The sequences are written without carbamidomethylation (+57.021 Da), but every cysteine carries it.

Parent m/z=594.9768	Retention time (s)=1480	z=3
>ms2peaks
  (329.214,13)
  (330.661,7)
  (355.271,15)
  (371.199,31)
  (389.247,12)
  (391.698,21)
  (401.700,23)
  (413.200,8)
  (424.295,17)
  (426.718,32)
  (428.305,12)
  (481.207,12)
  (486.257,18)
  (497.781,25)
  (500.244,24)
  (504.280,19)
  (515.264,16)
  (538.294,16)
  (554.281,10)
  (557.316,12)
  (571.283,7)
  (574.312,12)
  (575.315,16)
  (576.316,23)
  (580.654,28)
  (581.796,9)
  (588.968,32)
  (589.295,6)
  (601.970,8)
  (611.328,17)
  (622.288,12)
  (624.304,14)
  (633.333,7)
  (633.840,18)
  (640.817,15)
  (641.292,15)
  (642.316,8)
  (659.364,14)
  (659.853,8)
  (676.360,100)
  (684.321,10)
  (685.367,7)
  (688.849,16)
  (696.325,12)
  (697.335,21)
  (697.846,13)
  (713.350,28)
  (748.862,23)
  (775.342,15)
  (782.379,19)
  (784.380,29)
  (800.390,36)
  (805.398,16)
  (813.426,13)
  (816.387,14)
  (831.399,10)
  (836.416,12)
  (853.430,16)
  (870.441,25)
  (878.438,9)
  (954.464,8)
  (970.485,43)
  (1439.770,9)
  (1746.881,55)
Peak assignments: 371.199 [b3]; 389.247 [y3]; 391.698 [b8-H2O^2+]; 426.718 [y8-H2O^2+]; 500.244 [b4]; 504.280 [y4]; 554.281 [b11^2+]; 571.283 [b5]; 575.315 [y5]; 588.968 [parent-H2O^3+]; 589.295 [parent-NH3^3+]; 624.304 [b6-H2O]; 633.333 [y13-H2O^2+]; 642.316 [b6]; 676.360 [y6]; 696.325 [b7-NH3]; 697.846 [b14^2+]; 713.350 [b7]; 782.379 [b8-H2O]; 800.390 [b8]; 805.398 [y16-NH3^2+]; 813.426 [y7]; 853.430 [y8-NH3]; 870.441 [y8]; 970.485 [b10]
Interpretation: RVDEAAASLGHTADTLR 0.99
PTMs: none; Chemical formula: C73H123N25O27; Precursor error: +3.7 ppm; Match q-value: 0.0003; Residues the ladder does not order: R1-D3, T15-R17

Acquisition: The protease here was trypsin. The instrument used was Q Exactive.